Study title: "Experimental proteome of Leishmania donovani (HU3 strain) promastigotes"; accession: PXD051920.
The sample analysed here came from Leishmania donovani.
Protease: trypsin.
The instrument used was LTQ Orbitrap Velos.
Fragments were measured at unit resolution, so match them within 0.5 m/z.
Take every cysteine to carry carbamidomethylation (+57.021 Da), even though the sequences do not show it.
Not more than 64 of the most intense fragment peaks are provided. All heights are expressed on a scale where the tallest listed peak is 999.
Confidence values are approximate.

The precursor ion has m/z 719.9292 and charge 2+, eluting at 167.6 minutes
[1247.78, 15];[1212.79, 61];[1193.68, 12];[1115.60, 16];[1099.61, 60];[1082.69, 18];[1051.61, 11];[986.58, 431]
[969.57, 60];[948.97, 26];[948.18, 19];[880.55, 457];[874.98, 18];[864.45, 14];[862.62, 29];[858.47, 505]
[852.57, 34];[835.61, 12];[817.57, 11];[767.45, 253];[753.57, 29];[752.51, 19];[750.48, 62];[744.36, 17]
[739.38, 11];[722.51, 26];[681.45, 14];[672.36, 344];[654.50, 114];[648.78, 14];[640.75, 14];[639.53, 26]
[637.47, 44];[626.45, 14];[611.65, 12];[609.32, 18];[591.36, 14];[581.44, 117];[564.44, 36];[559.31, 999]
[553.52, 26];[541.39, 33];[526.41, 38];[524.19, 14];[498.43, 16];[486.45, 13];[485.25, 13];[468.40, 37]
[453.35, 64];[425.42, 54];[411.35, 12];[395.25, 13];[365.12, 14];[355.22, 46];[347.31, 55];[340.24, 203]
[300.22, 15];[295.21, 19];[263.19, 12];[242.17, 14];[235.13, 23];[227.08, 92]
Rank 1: LILIQWIPDTAR (prob. 0.99)
Modified residues: none; Error: +6.6 ppm; Intensity explained: 84%; Bond coverage: 7 of 11; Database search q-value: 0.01; Observed mass: 1437.844 Da
Fragment ions: y5+ at 559.31, y7+ at 858.47, b7+ at 880.55, y8+ at 986.58, y6+ at 672.36, b6+ at 767.45, b3+ at 340.24, b5+ at 581.44, y11-H2O++ or y6-H2O+ at 654.50, b2+ at 227.08, b4+ at 453.35, b6-NH3+ at 750.48, y10+ at 1212.79, y9+ at 1099.61, y8-NH3+ at 969.57, y3+ at 347.31, a4+ at 425.42, b5-NH3+ at 564.44, a7+ at 852.57, b7-H2O+ at 862.62, a5+ at 553.52